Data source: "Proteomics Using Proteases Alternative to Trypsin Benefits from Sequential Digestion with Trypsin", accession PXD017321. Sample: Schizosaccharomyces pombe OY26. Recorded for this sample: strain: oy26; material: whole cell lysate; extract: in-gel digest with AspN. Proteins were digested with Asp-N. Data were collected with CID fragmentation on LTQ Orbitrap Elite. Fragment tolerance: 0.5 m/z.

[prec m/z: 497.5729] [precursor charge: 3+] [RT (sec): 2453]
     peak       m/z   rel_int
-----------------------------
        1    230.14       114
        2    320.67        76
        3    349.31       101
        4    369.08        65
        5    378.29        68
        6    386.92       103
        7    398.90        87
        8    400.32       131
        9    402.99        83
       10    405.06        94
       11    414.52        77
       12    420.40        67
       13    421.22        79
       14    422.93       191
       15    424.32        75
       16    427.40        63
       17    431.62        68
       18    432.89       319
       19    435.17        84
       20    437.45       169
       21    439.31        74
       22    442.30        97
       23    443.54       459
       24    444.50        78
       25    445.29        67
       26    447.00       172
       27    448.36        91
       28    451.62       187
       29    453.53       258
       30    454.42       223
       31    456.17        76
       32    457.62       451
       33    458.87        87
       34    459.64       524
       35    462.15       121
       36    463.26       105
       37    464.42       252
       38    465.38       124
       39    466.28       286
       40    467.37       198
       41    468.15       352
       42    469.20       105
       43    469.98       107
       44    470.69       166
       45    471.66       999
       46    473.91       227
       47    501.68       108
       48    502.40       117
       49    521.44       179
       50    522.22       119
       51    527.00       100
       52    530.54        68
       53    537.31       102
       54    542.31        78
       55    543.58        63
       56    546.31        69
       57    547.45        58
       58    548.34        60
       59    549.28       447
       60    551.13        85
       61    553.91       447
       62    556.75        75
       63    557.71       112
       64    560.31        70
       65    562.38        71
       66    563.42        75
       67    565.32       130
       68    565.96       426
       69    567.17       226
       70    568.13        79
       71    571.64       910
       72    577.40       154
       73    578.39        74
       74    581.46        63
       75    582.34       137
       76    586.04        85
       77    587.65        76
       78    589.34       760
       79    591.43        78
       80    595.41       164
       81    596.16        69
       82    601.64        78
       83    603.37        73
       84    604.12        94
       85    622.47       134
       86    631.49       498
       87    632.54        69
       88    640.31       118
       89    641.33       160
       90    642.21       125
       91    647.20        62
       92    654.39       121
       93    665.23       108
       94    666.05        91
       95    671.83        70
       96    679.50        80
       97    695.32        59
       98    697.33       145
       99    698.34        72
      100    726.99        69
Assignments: 230.14 [b(2)], 349.31 [y(6)++], 422.93 [y(7)++], 459.64 [y(12)+++], 466.28 [y(3) or y(8)++], 469.98 [b(9)++], 560.31 [b(5)], 565.96 [y(10)++], 577.40 [b(11)++], 631.49 [y(11)++], 640.31 [y(5)], 647.20 [b(6)], 697.33 [y(6)], 698.34 [y(6) isotope]
Sequence: DNMKASFGSSKRY (confidence 99%)
PTMs: none; Chemical formula: C63H99N19O21S; Share of listed intensity explained: 18%; Bonds covered: 9 of 12; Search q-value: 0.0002; Source protein: Uncharacterized protein C683.02c (SPAC683.02c, Q9HFF2); Position in protein: 41-53; Taxon: Schizosaccharomyces pombe; Observed mass: 1489.697 Da; Stretches of unproven order: K4-A5, S10-K11, R12-Y13